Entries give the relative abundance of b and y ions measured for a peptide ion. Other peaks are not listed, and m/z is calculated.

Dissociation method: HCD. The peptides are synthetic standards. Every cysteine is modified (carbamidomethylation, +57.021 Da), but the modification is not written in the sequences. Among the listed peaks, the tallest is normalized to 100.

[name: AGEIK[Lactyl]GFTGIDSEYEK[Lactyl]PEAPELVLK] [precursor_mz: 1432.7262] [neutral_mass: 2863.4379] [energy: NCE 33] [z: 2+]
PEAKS
129.066, 8 [b2]
147.113, 10 [y1]
258.108, 44 [b3]
260.197, 16 [y2]
359.265, 8 [y3]
371.193, 11 [b4]
472.349, 15 [y4]
571.309, 8 [b5]
698.445, 52 [y6]
769.482, 22 [y7]
995.577, 100 [y9]
1195.693, 18 [y10]

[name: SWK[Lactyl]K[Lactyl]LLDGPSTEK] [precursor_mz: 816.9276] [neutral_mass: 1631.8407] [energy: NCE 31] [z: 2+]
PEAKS
147.113, 95 [y1]
274.119, 52 [b2]
276.155, 25 [y2]
377.203, 11 [y3]
464.235, 15 [y4]
474.235, 94 [b3]
508.277, 3 [b7 2+]
561.288, 22 [y5]
580.314, 14 [y10 2+]
585.314, 2 [b9 2+]
618.309, 99 [y6]
674.351, 36 [b4]
679.354, 44 [b11 2+]
680.372, 35 [y11 2+]
733.336, 78 [y7]
743.875, 5 [b12 2+]
773.412, 9 [y12 2+]
846.420, 57 [y8]
900.519, 7 [b6]
959.504, 100 [y9]
1159.620, 75 [y10]
1357.700, 17 [b11]
1359.737, 43 [y11]

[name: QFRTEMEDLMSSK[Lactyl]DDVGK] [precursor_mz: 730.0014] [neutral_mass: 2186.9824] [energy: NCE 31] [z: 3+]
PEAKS
147.113, 30 [y1]
152.105, 1 [y3 2+]
204.134, 45 [y2]
276.134, 4 [b2]
303.203, 26 [y3]
367.190, 3 [y6 2+]
410.706, 4 [y7 2+]
418.230, 9 [y4]
432.235, 1 [b3]
461.708, 3 [b7 2+]
519.221, 37 [b8 2+]
533.257, 28 [y5]
575.763, 11 [b9 2+]
576.284, 2 [y10 2+]
662.326, 20 [b5]
728.316, 4 [b12 2+]
733.373, 31 [y6]
793.366, 7 [b6]
820.405, 30 [y7]
907.437, 100 [y8]
922.409, 11 [b7]
956.935, 6 [y16 2+]
1021.446, 5 [b17 2+]
1037.436, 85 [b8]
1150.520, 44 [b9]
1266.588, 1 [y11]
1281.560, 8 [b10]
1368.592, 1 [b11]

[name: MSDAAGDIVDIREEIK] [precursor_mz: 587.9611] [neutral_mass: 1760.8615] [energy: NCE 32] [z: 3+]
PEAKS
147.113, 100 [y1]
219.080, 26 [b2]
260.197, 49 [y2]
334.107, 28 [b3]
394.237, 12 [y6 2+]
405.144, 1 [b4]
451.751, 3 [y7 2+]
518.282, 3 [y4]
557.827, 22 [y9 2+]
615.340, 5 [y10 2+]
643.851, 31 [y11 2+]
648.229, 3 [b7]
674.383, 11 [y5]
679.370, 61 [y12 2+]
687.322, 8 [b13 2+]
714.888, 22 [y13 2+]
751.843, 2 [b14 2+]
761.313, 4 [b8]
772.402, 51 [y14 2+]
787.467, 38 [y6]
815.918, 31 [y15 2+]
902.494, 25 [y7]
1001.563, 22 [y8]
1114.647, 8 [y9]
1229.674, 2 [y10]
1286.695, 16 [y11]
1357.732, 3 [y12]

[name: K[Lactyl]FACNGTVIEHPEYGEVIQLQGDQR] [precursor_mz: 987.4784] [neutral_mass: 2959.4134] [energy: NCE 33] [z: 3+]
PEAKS
175.119, 13 [y1]
303.178, 84 [y2]
348.192, 45 [b2]
418.204, 2 [y3]
419.229, 67 [b3]
475.226, 15 [y4]
479.259, 5 [y8 2+]
603.284, 16 [y5]
716.369, 19 [y6]
750.324, 3 [b6]
816.405, 7 [y14 2+]
844.427, 25 [y7]
884.934, 12 [y15 2+]
949.456, 4 [y16 2+]
957.511, 29 [y8]
1005.998, 9 [y17 2+]
1055.532, 6 [y18 2+]
1056.580, 14 [y9]
1063.524, 10 [b9]
1106.056, 4 [y19 2+]
1134.566, 15 [y20 2+]
1185.622, 7 [y10]
1191.588, 16 [y21 2+]
1192.567, 11 [b10]
1242.644, 20 [y11]
1329.626, 19 [b11]
1405.707, 21 [y12]
1534.750, 8 [y13]
1631.802, 100 [y14]
1768.861, 16 [y15]
1897.904, 8 [y16]

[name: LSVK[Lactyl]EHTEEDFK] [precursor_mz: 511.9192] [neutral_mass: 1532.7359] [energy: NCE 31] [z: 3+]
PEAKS
147.113, 87 [y1]
201.123, 45 [b2]
294.181, 100 [y2]
300.192, 5 [b3]
383.708, 1 [b6 2+]
409.208, 8 [y3]
453.204, 13 [y7 2+]
517.725, 3 [y8 2+]
617.783, 34 [y9 2+]
620.788, 4 [b10 2+]
667.317, 60 [y10 2+]
710.833, 73 [y11 2+]
766.409, 3 [b6]
768.341, 23 [y6]
867.457, 2 [b7]
905.400, 29 [y7]
1034.443, 20 [y8]
1125.542, 2 [b9]
1234.559, 3 [y9]

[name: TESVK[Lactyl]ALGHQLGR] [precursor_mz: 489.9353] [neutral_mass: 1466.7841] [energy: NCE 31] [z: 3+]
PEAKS
175.119, 24 [y1]
231.098, 54 [b2]
309.161, 1 [b5 2+]
318.130, 10 [b3]
334.185, 8 [y6 2+]
345.224, 11 [y3]
390.727, 15 [y7 2+]
417.198, 4 [b4]
426.246, 32 [y8 2+]
498.261, 3 [b9 2+]
526.304, 50 [y9 2+]
575.838, 14 [y10 2+]
610.342, 24 [y5]
619.354, 100 [y11 2+]
647.344, 15 [b12 2+]
667.363, 33 [y6]
683.875, 2 [y12 2+]
851.485, 30 [y8]
995.516, 1 [b9]
1051.601, 8 [y9]
1150.669, 1 [y10]

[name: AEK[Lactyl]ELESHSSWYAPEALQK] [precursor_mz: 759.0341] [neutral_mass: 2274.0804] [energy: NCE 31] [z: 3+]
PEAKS
147.113, 98 [y1]
201.087, 52 [b2]
230.150, 8 [y4 2+]
275.171, 18 [y2]
343.198, 35 [y6 2+]
378.716, 6 [y7 2+]
388.255, 43 [y3]
401.203, 44 [b3]
430.206, 11 [b7 2+]
459.293, 12 [y4]
460.248, 20 [y8 2+]
530.246, 32 [b4]
588.335, 20 [y5]
643.330, 8 [b5]
685.388, 100 [y6]
752.365, 39 [y13 2+]
756.425, 44 [y7]
772.372, 4 [b6]
816.886, 5 [y14 2+]
859.404, 6 [b7]
873.428, 15 [y15 2+]
919.488, 42 [y8]
937.950, 12 [y16 2+]
1038.008, 17 [y17 2+]
1102.529, 4 [y18 2+]
1105.568, 4 [y9]
1170.527, 1 [b10]
1192.600, 2 [y10]
1279.632, 14 [y11]
1356.607, 1 [b11]

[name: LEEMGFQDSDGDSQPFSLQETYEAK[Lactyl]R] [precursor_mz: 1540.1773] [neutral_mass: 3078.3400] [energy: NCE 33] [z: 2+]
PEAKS
175.119, 25 [y1]
243.134, 16 [b2]
372.177, 18 [b3]
446.272, 24 [y3]
839.426, 26 [y6]
968.468, 20 [y7]
1096.527, 28 [y8]
1209.611, 16 [y9]
1296.643, 27 [y10]
1540.764, 100 [y12]

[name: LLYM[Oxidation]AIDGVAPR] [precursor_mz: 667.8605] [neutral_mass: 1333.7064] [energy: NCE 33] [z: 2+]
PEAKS
175.119, 14 [y1]
227.175, 37 [b2]
272.172, 18 [y2]
343.209, 23 [y3]
390.239, 15 [b3]
442.277, 6 [y4]
473.245, 5 [y9 2+]
499.299, 66 [y5]
537.274, 5 [b4]
554.776, 7 [y10 2+]
608.311, 5 [b5]
614.326, 60 [y6]
727.410, 48 [y7]
798.447, 100 [y8]
945.482, 26 [y9]
1108.546, 23 [y10]
1221.630, 3 [y11]

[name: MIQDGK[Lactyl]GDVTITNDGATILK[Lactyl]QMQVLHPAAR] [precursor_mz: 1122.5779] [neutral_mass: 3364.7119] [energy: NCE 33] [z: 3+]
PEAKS
175.119, 18 [y1]
245.132, 13 [b2]
246.156, 6 [y2]
276.156, 3 [y5 2+]
317.193, 3 [y3]
414.246, 100 [y4]
488.217, 6 [b4]
551.305, 53 [y5]
664.389, 25 [y6]
732.411, 4 [y12 2+]
745.355, 4 [b6]
763.457, 15 [y7]
891.516, 15 [y8]
903.506, 6 [y16 2+]
917.403, 6 [b8]
1022.556, 24 [y9]
1068.565, 7 [y19 2+]
1150.615, 30 [y10]
1175.631, 8 [y21 2+]
1225.165, 4 [y22 2+]
1311.189, 9 [y24 2+]
1350.731, 27 [y11]
1439.758, 10 [y26 2+]
1463.815, 25 [y12]
1576.899, 10 [y13]
1677.947, 8 [y14]
1806.005, 9 [y16]

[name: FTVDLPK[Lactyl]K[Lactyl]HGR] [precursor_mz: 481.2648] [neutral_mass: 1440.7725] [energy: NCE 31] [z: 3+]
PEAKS
175.119, 14 [y1]
232.140, 12 [y2]
249.123, 22 [b2]
285.161, 3 [y4 2+]
348.192, 1 [b3]
369.199, 23 [y3]
385.219, 9 [y5 2+]
433.746, 100 [y6 2+]
490.288, 56 [y7 2+]
547.801, 20 [y8 2+]
569.315, 20 [y4]
576.303, 3 [b5]
597.336, 29 [y9 2+]
647.859, 10 [y10 2+]
769.432, 11 [y5]
866.484, 69 [y6]
979.568, 8 [y7]
1094.595, 15 [y8]

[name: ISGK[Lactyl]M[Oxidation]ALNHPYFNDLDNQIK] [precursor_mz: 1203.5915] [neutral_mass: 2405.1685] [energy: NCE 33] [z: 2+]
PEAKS
147.113, 13 [y1]
201.123, 9 [b2]
258.145, 13 [b3]
260.197, 22 [y2]
388.255, 12 [y3]
458.261, 17 [b4]
502.298, 42 [y4]
605.296, 6 [b5]
617.325, 18 [y5]
676.333, 19 [b6]
730.409, 25 [y6]
789.417, 8 [b7]
838.891, 4 [b14 2+]
845.436, 11 [y7]
903.460, 7 [b8]
952.946, 6 [b16 2+]
959.479, 13 [y8]
1040.519, 27 [b9]
1106.548, 16 [y9]
1147.050, 6 [y19 2+]
1269.611, 13 [y10]
1300.635, 8 [b11]
1366.664, 100 [y11]
1447.704, 7 [b12]
1503.723, 17 [y12]
1617.766, 12 [y13]
1730.850, 5 [y14]
1904.885, 6 [b16]